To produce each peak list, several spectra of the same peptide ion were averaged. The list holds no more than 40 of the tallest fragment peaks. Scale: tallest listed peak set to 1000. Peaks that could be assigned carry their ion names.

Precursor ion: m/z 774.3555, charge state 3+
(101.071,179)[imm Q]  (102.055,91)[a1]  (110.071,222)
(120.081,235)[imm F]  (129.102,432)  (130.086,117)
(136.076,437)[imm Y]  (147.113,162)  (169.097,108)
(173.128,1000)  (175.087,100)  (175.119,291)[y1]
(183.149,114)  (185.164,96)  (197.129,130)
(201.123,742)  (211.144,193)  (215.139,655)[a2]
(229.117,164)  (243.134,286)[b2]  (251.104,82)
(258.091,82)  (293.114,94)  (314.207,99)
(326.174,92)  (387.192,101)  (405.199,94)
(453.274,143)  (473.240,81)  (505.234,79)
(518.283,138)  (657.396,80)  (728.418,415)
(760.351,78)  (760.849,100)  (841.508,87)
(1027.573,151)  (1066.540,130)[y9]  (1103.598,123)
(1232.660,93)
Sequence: EIPC(cam)VEQVFDSETNYILAR plus a potassium ion in place of a proton (+37.956 Da), site not determined
Posterior probability: 60%
Next best: none close

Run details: Species of origin: Escherichia coli. Fragmentation | HCD.